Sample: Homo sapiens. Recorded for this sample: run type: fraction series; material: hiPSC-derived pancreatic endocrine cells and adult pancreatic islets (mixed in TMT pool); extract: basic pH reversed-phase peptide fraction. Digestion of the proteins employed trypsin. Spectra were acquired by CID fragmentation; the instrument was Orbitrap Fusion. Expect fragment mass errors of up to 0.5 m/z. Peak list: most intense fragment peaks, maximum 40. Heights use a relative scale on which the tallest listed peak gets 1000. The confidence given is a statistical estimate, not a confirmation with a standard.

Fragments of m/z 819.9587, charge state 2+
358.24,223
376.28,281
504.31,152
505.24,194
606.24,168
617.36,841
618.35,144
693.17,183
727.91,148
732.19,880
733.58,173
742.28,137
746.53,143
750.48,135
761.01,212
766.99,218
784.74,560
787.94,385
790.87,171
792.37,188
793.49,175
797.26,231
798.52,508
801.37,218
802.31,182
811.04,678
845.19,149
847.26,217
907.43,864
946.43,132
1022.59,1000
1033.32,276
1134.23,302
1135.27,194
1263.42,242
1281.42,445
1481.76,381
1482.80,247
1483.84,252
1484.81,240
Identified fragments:
376.28: y1+ +K(tmt)
504.31: y2+ +Q
617.36: y3+ +L
732.19: y4+ +D
847.26: y5+ +D
946.43: y6+ +V
1033.32: y7+ +S
1134.23: y8+ +T
1281.42: y9+ +F
505.24: b2+ +(tmt)-QF
606.24: b3+ +T
693.17: b4+ +S
792.37: b5+ +V
907.43: b6+ +D
1022.59: b7+ +D
1263.42: b9+ +LQ
358.24: b1+ or y1-H2O+
811.04: precursor-H2O++
618.35: y3+ isotope
Assignment: (tmt)-QFTSVDDLQK(tmt) (99%)
Mods: a TMT 6/10/11-plex tag on the N-terminus and a TMT 6/10/11-plex tag on K10
Calculated monoisotopic mass: 1637.9030 Da
Precursor error: -0.1 ppm
Species: Homo sapiens
Order not fixed by the main ion series: none